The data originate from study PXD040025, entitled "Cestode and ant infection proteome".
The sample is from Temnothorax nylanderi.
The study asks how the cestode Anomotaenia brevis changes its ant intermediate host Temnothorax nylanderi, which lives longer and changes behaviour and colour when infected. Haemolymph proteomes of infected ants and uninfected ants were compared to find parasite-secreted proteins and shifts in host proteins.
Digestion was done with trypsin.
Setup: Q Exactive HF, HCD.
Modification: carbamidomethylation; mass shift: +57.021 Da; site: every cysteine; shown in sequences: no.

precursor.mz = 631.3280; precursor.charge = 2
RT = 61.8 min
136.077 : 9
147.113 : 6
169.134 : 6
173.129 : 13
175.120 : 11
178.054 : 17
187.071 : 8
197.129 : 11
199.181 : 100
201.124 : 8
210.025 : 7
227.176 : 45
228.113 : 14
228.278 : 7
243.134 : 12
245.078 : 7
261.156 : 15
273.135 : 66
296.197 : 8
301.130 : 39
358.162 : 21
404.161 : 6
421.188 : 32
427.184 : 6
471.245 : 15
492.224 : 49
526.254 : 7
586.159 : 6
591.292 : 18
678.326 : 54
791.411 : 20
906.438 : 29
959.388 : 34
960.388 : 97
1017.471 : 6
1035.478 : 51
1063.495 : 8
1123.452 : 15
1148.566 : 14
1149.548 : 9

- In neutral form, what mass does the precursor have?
  1260.641 Da, which is the difference m/z − 1.00728 multiplied by 2.

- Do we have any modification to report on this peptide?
  No, there is none to report.

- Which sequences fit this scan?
  ILEDISVACNK
Certainty: 99%
Other possibilities: none

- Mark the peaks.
  y1 at 147.113, int. IS-CO at 173.129, a2 at 199.181, int. IS at 201.124, b2 at 227.176, int. LE at 243.134, int. ED at 245.078, y2 at 261.156, int. LED at 358.162, y3-NH3 at 404.161, y3 at 421.188, b4 at 471.245, y4 at 492.224, y5 at 591.292, y6 at 678.326, y7 at 791.411, y8 at 906.438, y9-H2O at 1017.471, y9 at 1035.478, y10 at 1148.566